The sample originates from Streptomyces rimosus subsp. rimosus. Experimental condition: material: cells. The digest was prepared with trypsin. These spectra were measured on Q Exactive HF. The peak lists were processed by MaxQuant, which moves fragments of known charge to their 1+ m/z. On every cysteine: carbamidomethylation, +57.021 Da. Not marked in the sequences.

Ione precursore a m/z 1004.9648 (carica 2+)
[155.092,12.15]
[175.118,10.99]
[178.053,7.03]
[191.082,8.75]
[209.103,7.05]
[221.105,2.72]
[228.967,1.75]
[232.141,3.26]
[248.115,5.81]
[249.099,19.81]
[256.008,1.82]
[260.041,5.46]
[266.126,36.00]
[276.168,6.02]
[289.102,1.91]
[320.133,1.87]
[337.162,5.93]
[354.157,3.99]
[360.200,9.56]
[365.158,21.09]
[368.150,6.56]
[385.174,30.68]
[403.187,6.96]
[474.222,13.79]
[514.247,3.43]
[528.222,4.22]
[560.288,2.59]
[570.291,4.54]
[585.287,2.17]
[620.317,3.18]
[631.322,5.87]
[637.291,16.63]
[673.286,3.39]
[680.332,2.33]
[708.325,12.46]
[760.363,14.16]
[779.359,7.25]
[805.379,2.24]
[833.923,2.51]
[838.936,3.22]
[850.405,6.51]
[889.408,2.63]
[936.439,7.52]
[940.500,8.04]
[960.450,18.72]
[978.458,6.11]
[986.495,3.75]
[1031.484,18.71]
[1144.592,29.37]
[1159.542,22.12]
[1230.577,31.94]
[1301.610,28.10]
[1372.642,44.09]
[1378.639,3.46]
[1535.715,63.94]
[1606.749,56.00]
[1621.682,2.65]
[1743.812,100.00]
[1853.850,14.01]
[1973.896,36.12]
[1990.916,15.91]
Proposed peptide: HQHAYAAAQAAEEAAEQGR (confidence 0.99)
Calculated mass: 2007.9147 Da
Mass error: +0.2 ppm
Matched intensity: 76%
Bond coverage: 17 of 18
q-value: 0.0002
Protein match: DSBA-like thioredoxin domain protein (SRIMR7_34085, A0ABY3ZBN0)
Residues: 56-74
Organism: Streptomyces rimosus
Order not shown by the fragments: A15-E16
Ions assigned: 175.118 [y1] | 232.141 [y2] | 360.200 [y3] | 560.288 [y5] | 631.322 [y6] | 760.363 [y7] | 889.408 [y8] | 960.450 [y9] | 1031.484 [y10] | 1159.542 [y11] | 1230.577 [y12] | 1301.610 [y13] | 1372.642 [y14] | 1535.715 [y15] | 1606.749 [y16] | 1743.812 [y17] | 936.439 [y18++] | 266.126 [b2] | 403.187 [b3] | 474.222 [b4] | 637.291 [b5] | 708.325 [b6] | 779.359 [b7] | 850.405 [b8] | 978.458 [b9] | 1378.639 [b13] | 1853.850 [y18-H2O] | 248.115 [b2-H2O] | 249.099 [b2-NH3] | 385.174 [b3-H2O] | 680.332 [a6] | 209.103 [HA internal] | 337.162 [QHA internal]